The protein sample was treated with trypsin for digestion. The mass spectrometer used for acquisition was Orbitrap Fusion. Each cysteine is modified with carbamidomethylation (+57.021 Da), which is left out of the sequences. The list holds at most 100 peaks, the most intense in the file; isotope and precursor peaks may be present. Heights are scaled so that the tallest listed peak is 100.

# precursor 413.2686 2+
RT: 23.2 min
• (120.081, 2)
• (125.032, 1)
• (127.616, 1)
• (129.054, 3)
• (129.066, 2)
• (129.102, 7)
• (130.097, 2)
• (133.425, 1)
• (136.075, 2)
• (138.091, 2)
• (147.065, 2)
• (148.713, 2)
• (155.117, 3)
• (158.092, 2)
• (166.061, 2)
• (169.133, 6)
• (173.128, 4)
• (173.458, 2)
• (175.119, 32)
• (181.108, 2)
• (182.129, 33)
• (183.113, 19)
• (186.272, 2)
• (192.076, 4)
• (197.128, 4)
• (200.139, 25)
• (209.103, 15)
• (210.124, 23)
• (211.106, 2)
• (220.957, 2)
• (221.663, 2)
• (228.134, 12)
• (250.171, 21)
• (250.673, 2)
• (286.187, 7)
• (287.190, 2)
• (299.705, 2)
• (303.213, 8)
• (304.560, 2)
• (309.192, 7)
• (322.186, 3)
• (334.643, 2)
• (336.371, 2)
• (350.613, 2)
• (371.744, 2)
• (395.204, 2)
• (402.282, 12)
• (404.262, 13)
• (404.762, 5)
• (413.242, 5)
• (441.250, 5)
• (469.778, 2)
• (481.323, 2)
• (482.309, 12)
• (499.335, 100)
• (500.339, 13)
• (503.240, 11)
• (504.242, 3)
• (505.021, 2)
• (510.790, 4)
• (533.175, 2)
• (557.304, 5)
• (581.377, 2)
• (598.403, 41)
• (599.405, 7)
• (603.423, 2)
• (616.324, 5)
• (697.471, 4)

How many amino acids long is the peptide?
Number of residues: 7.

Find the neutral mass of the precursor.
824.523 Da, which is the difference m/z − 1.00728 multiplied by 2.

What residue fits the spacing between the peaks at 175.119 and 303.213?
The difference is 128.094, which corresponds to lysine (K), residue mass 128.095.

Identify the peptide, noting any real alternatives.
QVVPVKR 99%

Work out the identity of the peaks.
499.335 = y4, 598.403 = y5, 175.119 = y1, 200.139 = a2, 210.124 = b2-18, 250.171 = y4^2+, 404.262 = precursor-18^2+, 500.339 = y4 isotope, 228.134 = b2, 482.309 = y4-17, 402.282 = y3, 303.213 = y2, 599.405 = y5 isotope, 286.187 = y2-17, 309.192 = b3-18, 169.133 = internal VP-28, 404.762 = precursor-18^2+ isotope, 697.471 = y6, 197.128 = internal VP, 481.323 = y4-18, 211.106 = b2-17, 250.673 = y4^2+ isotope, 581.377 = y5-17, 299.705 = y5^2+, 287.190 = y2-17 isotope, 158.092 = y1-17